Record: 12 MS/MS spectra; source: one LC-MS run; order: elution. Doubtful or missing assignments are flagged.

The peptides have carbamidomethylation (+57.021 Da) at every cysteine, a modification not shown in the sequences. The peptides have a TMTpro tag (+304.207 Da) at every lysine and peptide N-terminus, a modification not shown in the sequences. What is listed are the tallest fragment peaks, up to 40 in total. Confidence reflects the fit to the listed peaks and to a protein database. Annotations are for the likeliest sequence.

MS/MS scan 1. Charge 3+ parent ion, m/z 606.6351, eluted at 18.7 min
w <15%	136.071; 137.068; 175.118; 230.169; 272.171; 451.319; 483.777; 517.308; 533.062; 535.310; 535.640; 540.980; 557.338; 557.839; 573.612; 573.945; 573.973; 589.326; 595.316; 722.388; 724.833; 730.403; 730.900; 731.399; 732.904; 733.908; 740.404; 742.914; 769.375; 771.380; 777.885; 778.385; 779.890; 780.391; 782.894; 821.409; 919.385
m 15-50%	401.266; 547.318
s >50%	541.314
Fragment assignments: y1 451.319, y4(2+) 401.266, y6-H3PO4(2+) 517.308, b4-H3PO4 589.326, b6-H3PO4 919.385, prec-H3PO4(3+) 573.973
Best match: GSAS[Phospho]YS[Phospho]PPRK
Conf.: 60%
Alternative assignments: GS[Phospho]ASYS[Phospho]PPRK [25%]
Localization is not certain.
Protein match: Protein POLR1D, isoform 2 (POLR1D, P0DPB5) | Location: 99-108 | Observed mass: 1816.883 Da

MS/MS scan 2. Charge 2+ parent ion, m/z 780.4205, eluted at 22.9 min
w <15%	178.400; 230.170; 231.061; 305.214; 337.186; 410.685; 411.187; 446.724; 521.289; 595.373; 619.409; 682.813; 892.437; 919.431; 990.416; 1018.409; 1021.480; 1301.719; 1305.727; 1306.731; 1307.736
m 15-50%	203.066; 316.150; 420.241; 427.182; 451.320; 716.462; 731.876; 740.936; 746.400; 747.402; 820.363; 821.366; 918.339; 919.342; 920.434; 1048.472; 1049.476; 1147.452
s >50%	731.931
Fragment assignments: y1 451.320, y3 619.409, y4 716.462, b1 420.241, b5-H3PO4 746.400, whole tag 305.214
Best match: DVTGS[Phospho]PPAK
Conf.: 70%
Alternative assignments: DVT[Phospho]GSPPAK [15%]
Localization is not certain.
Protein match: Zinc finger protein 217 (ZNF217, O75362) | Location: 566-574 | Observed mass: 1558.826 Da

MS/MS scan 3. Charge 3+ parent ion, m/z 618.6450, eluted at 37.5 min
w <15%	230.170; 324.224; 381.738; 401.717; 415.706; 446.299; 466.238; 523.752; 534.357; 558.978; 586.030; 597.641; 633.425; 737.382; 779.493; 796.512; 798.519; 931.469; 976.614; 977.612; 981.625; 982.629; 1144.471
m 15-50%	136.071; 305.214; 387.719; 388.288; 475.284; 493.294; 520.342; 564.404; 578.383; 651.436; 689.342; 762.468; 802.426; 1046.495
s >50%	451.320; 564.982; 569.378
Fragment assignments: y1 451.320, y2 564.404, y3 651.436, y4 779.493, y3-H2O 633.425, y4-NH3 762.468, y4-NH3(2+) 381.738, b2-H3PO4 475.284, whole tag 305.214
Best match: TS[Phospho]PM[Oxidation]EEQSLK
Conf.: 85%
Alternative assignments: T[Phospho]SPM[Oxidation]EEQSLK [10%]
Localization is not certain.
Monoisotopic mass: 1852.9139 Da | Precursor mass error: -0.4 ppm | Protein match: Centrosome-associated protein CEP250 (CEP250, Q9BV73) | Location: 2131-2140 | Observed mass: 1852.913 Da | Order not fixed by the main ion series: T1-E6

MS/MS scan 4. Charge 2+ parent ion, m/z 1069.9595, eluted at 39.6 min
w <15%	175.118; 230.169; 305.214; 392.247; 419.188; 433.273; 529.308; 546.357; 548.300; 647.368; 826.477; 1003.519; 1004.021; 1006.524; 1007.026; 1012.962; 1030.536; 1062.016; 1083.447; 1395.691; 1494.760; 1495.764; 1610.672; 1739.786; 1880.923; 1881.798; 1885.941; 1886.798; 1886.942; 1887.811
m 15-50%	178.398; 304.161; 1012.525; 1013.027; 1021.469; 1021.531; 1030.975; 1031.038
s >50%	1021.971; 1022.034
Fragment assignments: y1 175.118, y2 304.161, y3 419.188, b1 433.273, b2 546.357, whole tag 305.214
Best match: QLSESES[Phospho]SLEMDDER
Conf.: 25%
Alternative assignments: QLSES[Phospho]ESSLEMDDER [25%]; QLS[Phospho]ESESSLEMDDER [20%]; QLSESESS[Phospho]LEMDDER [20%]
Localization is not certain.
Protein match: Coiled-coil domain-containing protein 6 (CCDC6, Q16204) | Location: 321-335 | Observed mass: 2137.904 Da

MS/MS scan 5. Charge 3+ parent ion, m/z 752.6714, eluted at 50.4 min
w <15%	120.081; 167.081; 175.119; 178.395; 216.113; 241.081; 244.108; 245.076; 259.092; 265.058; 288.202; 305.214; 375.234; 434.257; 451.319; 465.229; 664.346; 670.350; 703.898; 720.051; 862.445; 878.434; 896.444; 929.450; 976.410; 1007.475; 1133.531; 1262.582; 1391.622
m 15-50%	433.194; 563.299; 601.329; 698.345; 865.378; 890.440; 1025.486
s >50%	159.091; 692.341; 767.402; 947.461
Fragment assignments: y1 175.119, y2 288.202, y3 375.234, y5 601.329, y7 865.378, y7(2+) 433.194, b1 434.257, b2 563.299, b3 692.341, b5 890.440, b6 947.461, b7 1133.531, b8 1262.582, b9 1391.622, y6-H3PO4 670.350, y7-H3PO4 767.402, y8-H3PO4 896.444, y8-H2O 976.410, y9-H3PO4 1025.486, b6-H2O 929.450, a3 664.346, a5 862.445, internal GW-CO 216.113, internal EE-H2O 241.081, internal GW 244.108, internal EE 259.092, internal PS[Phospho] 265.058, imm. W 159.091, whole tag 305.214
Best match: EEEPTGWEEPS[Phospho]PESIR
Conf.: 99%
Monoisotopic mass: 2254.9956 Da | Precursor mass error: -1.4 ppm | Protein match: Trinucleotide repeat-containing gene 6A protein (TNRC6A, Q8NDV7) | Location: 981-996 | Observed mass: 2254.992 Da | Order not fixed by the main ion series: P4-T5, P10-S11, P12-E13

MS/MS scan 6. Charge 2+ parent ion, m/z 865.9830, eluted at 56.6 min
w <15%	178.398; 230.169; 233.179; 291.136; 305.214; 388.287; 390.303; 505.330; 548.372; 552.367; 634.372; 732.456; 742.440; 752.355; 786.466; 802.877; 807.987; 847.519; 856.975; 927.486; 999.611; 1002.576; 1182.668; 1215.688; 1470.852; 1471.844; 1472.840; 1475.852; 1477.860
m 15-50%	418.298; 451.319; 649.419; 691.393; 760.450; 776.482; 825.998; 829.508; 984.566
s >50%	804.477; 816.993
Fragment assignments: y1 451.319, y2 552.367, y3 649.419, y5 927.486, b1 418.298, b2 505.330, b3 634.372, b4 691.393, b5 804.477, y4-H3PO4 732.456, y5-H3PO4 829.508, y7-H3PO4 999.611, y9-H3PO4 1215.688, b5-H2O 786.466, b7-H3PO4 984.566, b9-H3PO4 1182.668, a1 390.303, a5 776.482, prec-H3PO4(2+) 816.993, prec-H2O(2+) 856.975, whole tag 305.214
Best match: ISEGLPT[Phospho]PTK
Conf.: 99%
Monoisotopic mass: 1729.9512 Da | Precursor mass error: +0.1 ppm | Protein match: Retinoblastoma-associated protein (RB1, P06400) | Location: 815-824 | Observed mass: 1729.951 Da | Order not fixed by the main ion series: P6-T7

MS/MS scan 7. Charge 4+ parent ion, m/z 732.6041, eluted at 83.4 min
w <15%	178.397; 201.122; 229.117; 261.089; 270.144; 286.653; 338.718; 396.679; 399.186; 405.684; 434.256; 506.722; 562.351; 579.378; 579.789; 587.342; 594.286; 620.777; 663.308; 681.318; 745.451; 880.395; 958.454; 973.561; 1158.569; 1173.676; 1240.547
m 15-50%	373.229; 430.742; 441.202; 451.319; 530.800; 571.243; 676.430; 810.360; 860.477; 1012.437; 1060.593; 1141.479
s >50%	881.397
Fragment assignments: y1 451.319, y2 579.378, y3 676.430, y3(2+) 338.718, y5 958.454, y7 1158.569, y7(2+) 579.789, b1 434.256, b2 594.286, b3 681.318, b4 810.360, b5 881.397, b6 1012.437, b7 1141.479, b8 1240.547, y2-NH3 562.351, y4-H3PO4 745.451, y4-H3PO4(2+) 373.229, y5-H3PO4 860.477, y5-H3PO4(2+) 430.742, y6-H3PO4 973.561, y7-H3PO4 1060.593, y7-H3PO4(2+) 530.800, y8-H3PO4 1173.676, y8-H3PO4(2+) 587.342, b3-H2O 663.308, internal IS 201.122, internal EV 229.117, internal ME 261.089
Best match: ECSEAMEVETSVISIDS[Phospho]PQK
Conf.: 99%
Monoisotopic mass: 2926.3838 Da | Precursor mass error: +1.2 ppm | Protein match: TP53-binding protein 1 (TP53BP1, Q12888) | Location: 711-730 | Observed mass: 2926.387 Da | Order not fixed by the main ion series: E9-I13, S14-I15, D16-S17

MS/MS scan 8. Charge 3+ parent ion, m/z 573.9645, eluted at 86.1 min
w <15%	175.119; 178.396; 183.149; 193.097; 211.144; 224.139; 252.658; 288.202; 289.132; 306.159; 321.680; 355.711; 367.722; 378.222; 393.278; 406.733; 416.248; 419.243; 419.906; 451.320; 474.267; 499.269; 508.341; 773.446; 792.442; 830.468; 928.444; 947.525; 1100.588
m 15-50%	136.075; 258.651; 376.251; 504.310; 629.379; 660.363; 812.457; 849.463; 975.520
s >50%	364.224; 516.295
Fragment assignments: y1 175.119, y2 306.159, y3 419.243, y4 516.295, y4(2+) 258.651, y5 629.379, y6 792.442, y7 849.463, b1 376.251, b2 504.310, b6 928.444, y2-NH3 289.132, y4-NH3 499.269, b4-H3PO4 660.363, b5-H3PO4 773.446, b6-H3PO4 830.468, internal IP-CO 183.149, internal IP 211.144, imm. Y 136.075
Best match: AQS[Phospho]SLGYIPLMR
Conf.: 55%
Alternative assignments: AQSS[Phospho]LGYIPLMR [40%]
Localization is not certain.
Protein match: Serine/threonine-protein kinase D2 (PRKD2, Q9BZL6) | Location: 372-383 | Observed mass: 1718.872 Da

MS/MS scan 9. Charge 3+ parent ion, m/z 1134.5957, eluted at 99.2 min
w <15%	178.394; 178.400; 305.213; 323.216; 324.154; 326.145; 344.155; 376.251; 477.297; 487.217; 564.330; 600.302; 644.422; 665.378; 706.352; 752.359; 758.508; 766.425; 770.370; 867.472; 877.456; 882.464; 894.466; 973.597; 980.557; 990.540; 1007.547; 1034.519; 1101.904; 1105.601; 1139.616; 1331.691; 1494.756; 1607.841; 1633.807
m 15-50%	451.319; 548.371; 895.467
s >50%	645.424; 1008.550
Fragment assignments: y1 451.319, y2 548.371, y3 645.424, y3(2+) 323.216, y4 758.508, y6 973.597, b1 376.251, b2 477.297, b3 564.330, b4 665.378, b5 766.425, b6 895.467, b7 1008.550, b8 1105.601, b10 1331.691, b11 1494.756, b12 1607.841, b6-H2O 877.456, b7-H2O 990.540, a6 867.472, a7 980.557, internal PPE 324.154, internal SQQ-H2O 326.145, internal SQQ 344.155, internal PPEY 487.217, internal PPEYL 600.302, whole tag 305.213
Best match: ATSTTELPPEYLTS[Phospho]PLSQQSQLPPK
Conf.: 70%
Alternative assignments: ATSTTELPPEYLTSPLS[Phospho]QQSQLPPK [25%]; ATSTTELPPEYLT[Phospho]SPLSQQSQLPPK [5%]
Localization is not certain.
Protein match: Hepatocyte growth factor-regulated tyrosine kinase substrate (HGS, O14964) | Location: 227-251 | Observed mass: 3400.765 Da

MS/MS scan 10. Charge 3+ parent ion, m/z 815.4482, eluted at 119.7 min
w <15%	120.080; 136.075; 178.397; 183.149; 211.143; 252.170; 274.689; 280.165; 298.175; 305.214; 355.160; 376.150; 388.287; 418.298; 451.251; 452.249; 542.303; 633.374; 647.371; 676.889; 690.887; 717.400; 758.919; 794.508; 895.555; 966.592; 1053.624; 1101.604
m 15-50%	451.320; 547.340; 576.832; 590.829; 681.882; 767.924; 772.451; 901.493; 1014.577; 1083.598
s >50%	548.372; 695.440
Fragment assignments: y1 451.320, y2 548.372, y2(2+) 274.689, y3 695.440, y4 794.508, y5 895.555, y6 966.592, y7 1053.624, b1 418.298, b2 547.340, b4 772.451, b5 901.493, b6 1014.577, b7-H3PO4 1083.598, internal PL-CO 183.149, internal PL 211.143, internal PLS-H2O 280.165, internal PLS 298.175, internal EPQ 355.160, imm. F 120.080, whole tag 305.214
Best match: LEPQELS[Phospho]PLSATVFPK
Conf.: 99%
Monoisotopic mass: 2443.3261 Da | Precursor mass error: -1.4 ppm | Observed mass: 2443.323 Da | Order not fixed by the main ion series: P3-Q4, S7-L9

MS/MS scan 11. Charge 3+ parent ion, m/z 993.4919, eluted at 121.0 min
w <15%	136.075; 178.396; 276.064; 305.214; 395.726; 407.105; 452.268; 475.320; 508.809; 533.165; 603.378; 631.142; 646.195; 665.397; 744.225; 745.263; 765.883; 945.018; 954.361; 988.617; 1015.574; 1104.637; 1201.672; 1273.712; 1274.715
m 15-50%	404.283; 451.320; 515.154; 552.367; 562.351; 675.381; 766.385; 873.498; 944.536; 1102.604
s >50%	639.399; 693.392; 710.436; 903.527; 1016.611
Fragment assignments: y1 451.320, y2 552.367, y3 639.399, y4 710.436, y5 873.498, y6 944.536, y7 1015.574, y8 1102.604, y9 1201.672, b1 404.283, b2 475.320, b3 562.351, b4 693.392, b6 903.527, b7 1016.611, b4-H2O 675.381, b10-H3PO4 1273.712, a4 665.397, a7 988.617, internal CD 276.064, internal CDM 407.105, imm. Y 136.075, whole tag 305.214, b10-H3PO4+i 1274.715
Best match: VASMPLISS[Phospho]TCDMVSAAYASTK
Conf.: 60%
Alternative assignments: VASMPLIS[Phospho]STCDMVSAAYASTK [20%]; VASMPLISST[Phospho]CDMVSAAYASTK [15%]
Localization is not certain.
Protein match: Perilipin-3 (PLIN3, O60664) | Location: 29-50 | Observed mass: 2977.454 Da

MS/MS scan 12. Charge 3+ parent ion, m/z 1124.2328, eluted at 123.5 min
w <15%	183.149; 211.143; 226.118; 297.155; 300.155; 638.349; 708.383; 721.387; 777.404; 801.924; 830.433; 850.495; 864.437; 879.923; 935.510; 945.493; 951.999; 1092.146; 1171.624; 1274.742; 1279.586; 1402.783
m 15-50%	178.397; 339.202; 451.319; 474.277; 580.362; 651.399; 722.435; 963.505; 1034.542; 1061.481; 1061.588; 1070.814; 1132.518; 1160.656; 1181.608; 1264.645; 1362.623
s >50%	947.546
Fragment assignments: y1 451.319, y2 580.362, y3 651.399, y4 722.435, y5 850.495, y6 947.546, y6(2+) 474.277, y7 1061.588, y8 1160.656, y10 1402.783, b5 708.383, b8 1061.481, b9 1132.518, b10 1279.586, b6-H3PO4 777.404, b7-H3PO4 864.437, b8-H3PO4 963.505, b9-H3PO4 1034.542, b10-H3PO4 1181.608, b11-H3PO4 1362.623, internal PL-CO 183.149, internal PL 211.143, internal PQ 226.118, internal PQA 297.155, internal GLE 300.155, internal PLQ 339.202, internal PLQGLE 638.349
Best match: SSGTAS[Phospho]SVAFT[Phospho]PLQGLEIVNPQAAEK
Conf.: 70%
Alternative assignments: SSGTASS[Phospho]VAFT[Phospho]PLQGLEIVNPQAAEK [25%]
Localization is not certain.
Protein match: U4/U6 small nuclear ribonucleoprotein Prp31 (PRPF31, Q8WWY3) | Location: 445-470 | Observed mass: 3369.677 Da

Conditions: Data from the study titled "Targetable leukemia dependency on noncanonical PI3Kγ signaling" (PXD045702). The sample was obtained from Homo sapiens. Sample details: extract: phosphopeptide enrichment (Fe-NTA). The proteins had been digested by trypsin. MS instrument: Orbitrap Fusion Lumos | fragmentation: HCD.